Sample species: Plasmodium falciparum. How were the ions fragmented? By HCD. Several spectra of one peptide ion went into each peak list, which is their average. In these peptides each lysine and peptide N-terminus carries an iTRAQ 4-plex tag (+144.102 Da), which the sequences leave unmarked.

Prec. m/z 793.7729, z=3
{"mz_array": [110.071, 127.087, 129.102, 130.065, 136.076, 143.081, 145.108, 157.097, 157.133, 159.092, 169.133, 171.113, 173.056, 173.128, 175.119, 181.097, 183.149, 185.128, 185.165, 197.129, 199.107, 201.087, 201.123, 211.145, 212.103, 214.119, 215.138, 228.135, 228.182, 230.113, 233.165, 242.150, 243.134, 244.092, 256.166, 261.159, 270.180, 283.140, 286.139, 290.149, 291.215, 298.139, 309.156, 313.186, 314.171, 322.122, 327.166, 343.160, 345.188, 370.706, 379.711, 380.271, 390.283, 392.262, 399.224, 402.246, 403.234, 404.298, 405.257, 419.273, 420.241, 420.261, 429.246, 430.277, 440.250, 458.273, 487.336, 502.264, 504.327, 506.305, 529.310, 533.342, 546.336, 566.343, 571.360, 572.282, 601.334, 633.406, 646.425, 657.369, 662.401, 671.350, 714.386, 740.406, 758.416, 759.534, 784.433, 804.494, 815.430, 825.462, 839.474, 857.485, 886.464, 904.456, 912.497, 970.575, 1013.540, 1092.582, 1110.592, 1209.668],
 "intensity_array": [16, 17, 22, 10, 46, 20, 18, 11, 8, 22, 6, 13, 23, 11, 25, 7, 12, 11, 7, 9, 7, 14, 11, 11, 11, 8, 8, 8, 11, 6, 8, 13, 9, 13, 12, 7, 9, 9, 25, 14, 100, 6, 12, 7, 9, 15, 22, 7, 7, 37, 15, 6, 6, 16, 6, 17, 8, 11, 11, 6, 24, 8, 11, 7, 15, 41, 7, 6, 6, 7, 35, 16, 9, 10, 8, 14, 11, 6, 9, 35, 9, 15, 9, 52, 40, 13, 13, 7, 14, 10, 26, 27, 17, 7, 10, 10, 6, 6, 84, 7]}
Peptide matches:
1) EALAQTVLAEVPTQLVSYFR	99%
PTMs: only the fixed ones; Elemental formula: C106[13C]3H175N26[15N]O32; Calculated mass: 2378.2967 Da; Matched intensity: 40%; Order not shown by the fragments: E1-A2, A9-E10, S17-F19
Assignments: 136.08 = imm. Y; 145.11 = cleaved tag; 175.12 = y1+; 256.17 = int(ALA); 309.16 = int(PTQ-H2O); 313.19 = int(LAQ); 314.17 = int(LAE); 327.17 = int(PTQ); 345.19 = b2+; 430.28 = a3+; 440.25 = int(PTQL); 458.27 = b3+; 529.31 = b4+; 572.28 = y4+; 657.37 = b5+; 671.35 = y5+; 740.41 = b6-H2O+; 758.42 = b6+; 784.43 = y6+; 839.47 = b7-H2O+; 857.49 = b7+; 912.50 = y7+; 970.58 = b8+; 1013.54 = y8+; 1092.58 = y9-H2O+; 1110.59 = y9+; 1209.67 = y10+